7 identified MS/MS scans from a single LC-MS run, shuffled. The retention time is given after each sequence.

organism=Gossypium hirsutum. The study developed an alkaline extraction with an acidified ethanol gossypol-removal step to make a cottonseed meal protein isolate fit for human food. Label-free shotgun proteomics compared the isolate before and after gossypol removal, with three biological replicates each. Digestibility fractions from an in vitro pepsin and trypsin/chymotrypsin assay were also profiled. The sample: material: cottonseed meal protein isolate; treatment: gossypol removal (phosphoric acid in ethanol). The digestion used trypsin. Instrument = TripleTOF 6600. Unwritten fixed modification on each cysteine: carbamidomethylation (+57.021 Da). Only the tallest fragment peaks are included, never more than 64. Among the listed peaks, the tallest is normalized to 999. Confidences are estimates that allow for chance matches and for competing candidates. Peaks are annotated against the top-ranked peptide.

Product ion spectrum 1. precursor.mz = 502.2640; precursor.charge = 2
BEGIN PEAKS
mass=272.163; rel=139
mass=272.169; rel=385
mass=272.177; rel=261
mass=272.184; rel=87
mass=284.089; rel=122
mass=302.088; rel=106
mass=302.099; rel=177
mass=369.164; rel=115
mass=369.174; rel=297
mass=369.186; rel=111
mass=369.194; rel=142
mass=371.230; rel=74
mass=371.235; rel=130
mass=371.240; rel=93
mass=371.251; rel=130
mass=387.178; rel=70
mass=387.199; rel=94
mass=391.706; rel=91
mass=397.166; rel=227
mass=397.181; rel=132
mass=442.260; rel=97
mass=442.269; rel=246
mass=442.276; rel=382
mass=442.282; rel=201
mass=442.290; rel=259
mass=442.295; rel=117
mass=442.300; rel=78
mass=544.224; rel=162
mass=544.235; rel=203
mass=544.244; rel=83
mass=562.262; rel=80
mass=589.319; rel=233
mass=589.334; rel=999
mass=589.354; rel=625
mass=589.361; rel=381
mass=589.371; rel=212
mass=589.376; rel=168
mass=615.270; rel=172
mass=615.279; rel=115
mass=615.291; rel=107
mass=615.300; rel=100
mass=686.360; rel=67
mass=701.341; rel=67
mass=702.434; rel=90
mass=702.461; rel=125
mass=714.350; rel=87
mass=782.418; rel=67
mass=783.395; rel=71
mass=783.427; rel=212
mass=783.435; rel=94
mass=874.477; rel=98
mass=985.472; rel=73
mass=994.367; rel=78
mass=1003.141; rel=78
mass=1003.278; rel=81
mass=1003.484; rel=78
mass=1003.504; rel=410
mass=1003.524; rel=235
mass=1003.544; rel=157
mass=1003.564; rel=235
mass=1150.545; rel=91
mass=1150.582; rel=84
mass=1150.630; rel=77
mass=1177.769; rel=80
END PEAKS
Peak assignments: [(272.169, "y2 +PR"), (371.240, "y3 +V"), (442.276, "y4 +A"), (589.354, "y5 +F"), (702.434, "y6 +I"), (874.477, "y8 +GD"), (302.099, "b3 +EGD"), (284.089, "b3-H2O"), (397.166, "b4-H2O"), (544.244, "b5-H2O"), (615.279, "b6-H2O"), (714.350, "b7-H2O"), (1003.524, "p")]
First choice: EGDIFAVPR, 99%
Retention time: 44.6 min

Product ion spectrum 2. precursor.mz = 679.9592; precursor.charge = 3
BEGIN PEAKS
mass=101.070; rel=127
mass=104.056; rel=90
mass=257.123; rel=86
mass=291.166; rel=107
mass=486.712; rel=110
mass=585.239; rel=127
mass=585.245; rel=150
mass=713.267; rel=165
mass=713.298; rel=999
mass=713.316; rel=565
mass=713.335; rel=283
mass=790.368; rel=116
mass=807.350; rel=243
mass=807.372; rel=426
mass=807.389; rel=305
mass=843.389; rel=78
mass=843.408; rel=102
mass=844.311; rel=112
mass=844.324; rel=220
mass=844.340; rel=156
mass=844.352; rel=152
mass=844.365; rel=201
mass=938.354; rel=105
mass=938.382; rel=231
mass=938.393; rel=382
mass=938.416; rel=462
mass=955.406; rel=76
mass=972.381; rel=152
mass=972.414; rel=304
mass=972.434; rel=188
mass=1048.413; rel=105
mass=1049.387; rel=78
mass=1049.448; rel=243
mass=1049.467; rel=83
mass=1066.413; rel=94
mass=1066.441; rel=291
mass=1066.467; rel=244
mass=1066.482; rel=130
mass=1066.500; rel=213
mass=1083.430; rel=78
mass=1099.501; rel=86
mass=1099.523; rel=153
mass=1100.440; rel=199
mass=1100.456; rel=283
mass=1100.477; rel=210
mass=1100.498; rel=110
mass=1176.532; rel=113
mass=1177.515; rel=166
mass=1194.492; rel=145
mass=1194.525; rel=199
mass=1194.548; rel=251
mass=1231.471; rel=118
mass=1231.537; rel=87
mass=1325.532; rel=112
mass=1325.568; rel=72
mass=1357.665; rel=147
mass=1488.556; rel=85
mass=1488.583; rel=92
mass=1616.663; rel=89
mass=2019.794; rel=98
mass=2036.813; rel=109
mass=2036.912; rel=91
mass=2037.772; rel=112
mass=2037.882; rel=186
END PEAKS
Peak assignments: [(291.166, "y3 +GSK"), (807.372, "y7"), (938.416, "y8 +M"), (1066.467, "y9 +Q"), (1194.525, "y10 +Q"), (1325.568, "y11 +M"), (585.245, "b5"), (713.298, "b6 +Q"), (844.340, "b7 +M"), (972.414, "b8 +Q"), (486.712, "b8 2+"), (1100.456, "b9 +Q"), (1488.583, "b12 +MQE"), (1616.663, "b13 +Q"), (1049.448, "y9-NH3"), (1176.532, "y10-H2O"), (1177.515, "y10-NH3"), (1083.430, "b9-NH3"), (101.070, "imm Q")]
First choice: HATM(ox)QQMQQMQEQMGSK, 98%
Retention time: 28.8 min

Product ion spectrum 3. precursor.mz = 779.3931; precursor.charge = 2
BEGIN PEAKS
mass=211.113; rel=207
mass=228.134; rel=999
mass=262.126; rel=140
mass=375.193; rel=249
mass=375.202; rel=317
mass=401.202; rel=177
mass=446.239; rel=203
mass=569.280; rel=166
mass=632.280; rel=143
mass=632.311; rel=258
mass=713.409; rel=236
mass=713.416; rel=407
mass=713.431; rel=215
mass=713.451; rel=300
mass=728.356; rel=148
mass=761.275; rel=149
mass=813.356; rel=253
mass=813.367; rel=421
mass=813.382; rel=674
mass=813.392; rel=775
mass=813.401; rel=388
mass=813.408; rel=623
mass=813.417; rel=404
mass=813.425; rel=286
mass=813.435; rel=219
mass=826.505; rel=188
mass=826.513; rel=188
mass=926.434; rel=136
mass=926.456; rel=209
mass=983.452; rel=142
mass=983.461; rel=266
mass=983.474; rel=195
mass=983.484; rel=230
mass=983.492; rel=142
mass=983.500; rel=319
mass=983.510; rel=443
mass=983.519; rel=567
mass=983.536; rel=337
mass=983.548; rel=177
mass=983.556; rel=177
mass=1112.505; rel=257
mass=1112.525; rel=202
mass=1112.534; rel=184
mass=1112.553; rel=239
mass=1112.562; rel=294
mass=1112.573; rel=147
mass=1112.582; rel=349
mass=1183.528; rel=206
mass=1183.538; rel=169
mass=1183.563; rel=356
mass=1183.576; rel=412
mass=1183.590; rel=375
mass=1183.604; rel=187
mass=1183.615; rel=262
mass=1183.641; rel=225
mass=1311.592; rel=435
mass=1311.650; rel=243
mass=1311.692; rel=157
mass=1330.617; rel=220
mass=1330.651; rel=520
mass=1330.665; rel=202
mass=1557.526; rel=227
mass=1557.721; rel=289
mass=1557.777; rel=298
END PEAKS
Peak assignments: [(569.280, "y4"), (813.392, "y6 +PF"), (983.500, "y8 +GL"), (1112.553, "y9 +E"), (1183.576, "y10 +A"), (1330.651, "y11 +F"), (228.134, "b2 +IN"), (375.202, "b3 +F"), (446.239, "b4 +A"), (632.311, "b6 +EG"), (728.356, "b7-NH3"), (1557.777, "p")]
First choice: INFAEGLPFQYMK, 99%
Retention time: 68.6 min

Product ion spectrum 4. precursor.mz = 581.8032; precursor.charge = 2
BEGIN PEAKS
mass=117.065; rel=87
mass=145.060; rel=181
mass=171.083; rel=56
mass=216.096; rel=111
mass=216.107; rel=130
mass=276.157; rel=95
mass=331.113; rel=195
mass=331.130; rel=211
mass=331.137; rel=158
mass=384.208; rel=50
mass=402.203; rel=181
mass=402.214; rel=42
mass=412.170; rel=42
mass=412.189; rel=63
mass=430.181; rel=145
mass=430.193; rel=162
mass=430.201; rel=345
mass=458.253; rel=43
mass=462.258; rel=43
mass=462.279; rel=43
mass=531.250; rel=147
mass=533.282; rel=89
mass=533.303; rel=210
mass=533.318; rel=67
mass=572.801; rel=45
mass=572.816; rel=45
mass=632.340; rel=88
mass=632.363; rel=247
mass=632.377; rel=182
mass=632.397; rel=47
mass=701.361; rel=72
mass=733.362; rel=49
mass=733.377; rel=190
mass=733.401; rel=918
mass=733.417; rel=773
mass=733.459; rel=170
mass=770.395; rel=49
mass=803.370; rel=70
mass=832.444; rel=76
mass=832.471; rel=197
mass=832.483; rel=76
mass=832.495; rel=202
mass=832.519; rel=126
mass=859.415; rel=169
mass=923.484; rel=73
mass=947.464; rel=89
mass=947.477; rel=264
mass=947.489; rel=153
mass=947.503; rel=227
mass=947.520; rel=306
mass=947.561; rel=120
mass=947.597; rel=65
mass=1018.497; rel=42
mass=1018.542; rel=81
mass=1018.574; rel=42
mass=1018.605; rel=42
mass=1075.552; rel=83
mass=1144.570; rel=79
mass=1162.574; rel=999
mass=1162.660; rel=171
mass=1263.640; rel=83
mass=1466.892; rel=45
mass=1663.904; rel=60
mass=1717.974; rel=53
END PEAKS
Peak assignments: [(276.157, "y2 +EK"), (462.258, "y4 +SV"), (533.303, "y5 +A"), (632.363, "y6 +V"), (733.417, "y7 +T"), (832.483, "y8 +V"), (947.503, "y9 +D"), (1018.542, "y10 +A"), (1075.552, "y11 +G"), (145.060, "b2 +SG"), (216.096, "b3 +A"), (331.130, "b4 +D"), (430.193, "b5 +V"), (531.250, "b6 +T"), (412.189, "b5-H2O"), (117.065, "a2"), (402.203, "a5"), (572.801, "p-H2O 2+")]
First choice: SGADVTVASVEK, 99%
Retention time: 28.3 min

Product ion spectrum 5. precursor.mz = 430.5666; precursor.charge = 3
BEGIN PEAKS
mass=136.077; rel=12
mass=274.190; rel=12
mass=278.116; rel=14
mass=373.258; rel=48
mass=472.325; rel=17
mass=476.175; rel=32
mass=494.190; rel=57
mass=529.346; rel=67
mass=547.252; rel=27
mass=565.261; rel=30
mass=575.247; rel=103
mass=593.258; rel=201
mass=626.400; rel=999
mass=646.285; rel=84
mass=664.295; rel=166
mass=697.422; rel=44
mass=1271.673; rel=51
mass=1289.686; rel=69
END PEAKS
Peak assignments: [(274.190, "y2 +VR"), (373.258, "y3 +V"), (472.325, "y4 +V"), (529.346, "y5 +G"), (626.400, "y6 +P"), (494.190, "b4"), (593.258, "b5 +V"), (664.295, "b6 +A"), (476.175, "b4-H2O"), (575.247, "b5-H2O"), (646.285, "b6-H2O"), (565.261, "a5"), (1289.686, "p"), (278.116, "internal YN"), (136.077, "imm Y")]
First choice: ESYNVAPGVVVR, 99%
Retention time: 39.7 min

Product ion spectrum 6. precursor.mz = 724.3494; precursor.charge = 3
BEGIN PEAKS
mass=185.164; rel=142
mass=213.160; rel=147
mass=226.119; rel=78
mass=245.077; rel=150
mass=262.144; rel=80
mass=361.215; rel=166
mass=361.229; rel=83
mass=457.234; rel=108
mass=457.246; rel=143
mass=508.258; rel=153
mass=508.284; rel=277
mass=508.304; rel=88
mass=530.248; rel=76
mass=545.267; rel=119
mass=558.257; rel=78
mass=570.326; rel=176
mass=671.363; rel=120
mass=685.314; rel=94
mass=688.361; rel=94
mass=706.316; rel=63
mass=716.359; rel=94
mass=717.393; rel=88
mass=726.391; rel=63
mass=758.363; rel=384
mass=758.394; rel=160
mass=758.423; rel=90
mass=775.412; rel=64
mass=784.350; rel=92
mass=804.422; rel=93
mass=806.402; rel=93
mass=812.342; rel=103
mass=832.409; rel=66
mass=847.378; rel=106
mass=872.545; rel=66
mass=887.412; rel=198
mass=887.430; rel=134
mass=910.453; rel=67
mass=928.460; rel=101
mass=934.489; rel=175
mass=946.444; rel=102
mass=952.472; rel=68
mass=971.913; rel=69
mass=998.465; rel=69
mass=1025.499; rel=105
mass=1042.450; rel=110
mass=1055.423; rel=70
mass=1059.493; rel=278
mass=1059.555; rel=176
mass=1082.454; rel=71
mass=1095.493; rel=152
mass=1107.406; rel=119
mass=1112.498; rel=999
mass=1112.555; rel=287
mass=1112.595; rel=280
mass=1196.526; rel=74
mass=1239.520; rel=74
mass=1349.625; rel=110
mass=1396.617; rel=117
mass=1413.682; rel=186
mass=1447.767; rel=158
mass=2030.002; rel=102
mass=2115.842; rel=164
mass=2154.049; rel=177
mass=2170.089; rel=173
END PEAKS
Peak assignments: [(361.215, "y3 +VSR"), (508.284, "y4 +F"), (671.363, "y5 +Y"), (758.394, "y6 +S"), (887.430, "y7 +E"), (508.258, "y8 2+ +Q"), (1112.555, "y9 +P"), (213.160, "b2 +LV"), (457.234, "b4 +DE"), (570.326, "b5 +I"), (717.393, "b6 +F"), (1059.493, "b9 +NNN"), (1413.682, "b12 +PQE"), (998.465, "y8-NH3"), (1095.493, "y9-NH3"), (928.460, "b8-NH3"), (1396.617, "b12-NH3"), (185.164, "a2")]
First choice: LVDEIFNNNPQESYFVSR, 99%
Retention time: 61.9 min

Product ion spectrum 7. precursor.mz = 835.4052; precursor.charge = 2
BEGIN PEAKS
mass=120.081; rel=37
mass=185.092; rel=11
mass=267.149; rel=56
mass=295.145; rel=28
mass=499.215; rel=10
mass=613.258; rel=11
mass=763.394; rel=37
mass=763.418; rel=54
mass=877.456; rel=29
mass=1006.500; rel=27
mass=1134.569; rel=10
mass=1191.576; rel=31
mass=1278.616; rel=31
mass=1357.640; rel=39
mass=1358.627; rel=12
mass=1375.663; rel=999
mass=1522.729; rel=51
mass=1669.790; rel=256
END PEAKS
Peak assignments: [(763.418, "y6"), (877.456, "y7 +N"), (1006.500, "y8 +E"), (1134.569, "y9 +Q"), (1191.576, "y10 +G"), (1278.616, "y11 +S"), (1375.663, "y12 +P"), (1522.729, "y13 +F"), (295.145, "b2 +FF"), (1357.640, "y12-H2O"), (1358.627, "y12-NH3"), (267.149, "a2"), (185.092, "internal PS"), (499.215, "internal PSGQE"), (613.258, "internal PSGQEN"), (120.081, "imm F")]
First choice: FFPSGQENPQSYLR, 99%
Retention time: 49.9 min